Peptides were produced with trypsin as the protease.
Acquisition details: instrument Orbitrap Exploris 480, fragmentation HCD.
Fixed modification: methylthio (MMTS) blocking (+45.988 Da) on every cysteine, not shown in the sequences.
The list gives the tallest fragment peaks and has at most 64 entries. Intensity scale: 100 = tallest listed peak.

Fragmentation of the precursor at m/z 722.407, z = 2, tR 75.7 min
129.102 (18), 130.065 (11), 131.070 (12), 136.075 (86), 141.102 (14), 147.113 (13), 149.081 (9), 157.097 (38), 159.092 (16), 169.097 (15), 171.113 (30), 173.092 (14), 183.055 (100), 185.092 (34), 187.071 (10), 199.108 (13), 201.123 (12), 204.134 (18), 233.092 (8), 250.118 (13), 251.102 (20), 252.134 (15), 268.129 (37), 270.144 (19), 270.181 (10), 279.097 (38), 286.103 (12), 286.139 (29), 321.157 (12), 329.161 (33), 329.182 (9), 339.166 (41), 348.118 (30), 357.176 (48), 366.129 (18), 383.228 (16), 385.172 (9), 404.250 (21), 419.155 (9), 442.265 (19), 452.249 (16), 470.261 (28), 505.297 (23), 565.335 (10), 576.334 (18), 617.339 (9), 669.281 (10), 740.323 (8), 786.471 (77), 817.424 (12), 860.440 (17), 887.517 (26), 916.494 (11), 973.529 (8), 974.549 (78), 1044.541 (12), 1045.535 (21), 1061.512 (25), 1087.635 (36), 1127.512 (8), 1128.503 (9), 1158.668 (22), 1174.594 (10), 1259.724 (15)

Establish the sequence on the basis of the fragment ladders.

Precursor m/z 722.407 at 2+ works out to 1442.799 Da neutral mass.

With water plus a proton (19.018) as the starting point, the y ladder from the C-terminus reads:
y1 147.113: +128.095 = K
y2 204.134: +57.021 = G
y4 404.250: +200.116 = a gap, perhaps L/I + S, or T + V
y5 505.297: +101.047 = T
y6 576.334: +71.037 = A
y8 786.471: +210.137 = a gap, perhaps L/I + P
y9 887.517: +101.046 = T
y10 974.549: +87.032 = S
y11 1087.635: +113.086 = L/I
y12 1158.668: +71.033 = A
y13 1259.724: +101.056 = T
Subtract the last y ion from the whole peptide (MH+): 184.08 = a gap, perhaps P + S

b ions, from the N-terminus, starting at a proton (1.007):
b2 185.092: +184.085 = a gap, perhaps P + S
b3 286.139: +101.047 = T
b4 357.176: +71.037 = A
b5 470.261: +113.085 = L/I

Reading, N- to C-terminus: {184.085}TALST{210.137}AT{200.116}GK (unresolved stretches are given as masses). I and L are not distinguished.

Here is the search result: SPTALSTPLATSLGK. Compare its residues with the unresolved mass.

SP accounts for the 184.085 gap (calc. 184.085).
PL accounts for the 210.137 gap (calc. 210.137).
SL accounts for the 200.116 gap (calc. 200.116).
The peptide's calculated mass is 1442.798 Da.

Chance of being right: 0.99
Peak annotations: {"129.102": "y1-H2O", "147.113": "y1", "157.097": "a2", "171.113": "internal-LG", "173.092": "internal-TA", "185.092": "b2", "199.108": "internal-PT", "201.123": "internal-LS", "204.134": "y2", "252.134": "internal-PTA-H2O", "268.129": "b3-H2O", "270.144": "internal-PTA", "286.139": "b3", "329.182": "a4", "339.166": "b4-H2O", "357.176": "b4", "383.228": "internal-PTAL", "404.250": "y4", "442.265": "a5", "452.249": "b5-H2O", "470.261": "b5", "505.297": "y5", "576.334": "y6", "786.471": "y8", "887.517": "y9", "974.549": "y10", "1087.635": "y11", "1158.668": "y12", "1259.724": "y13"}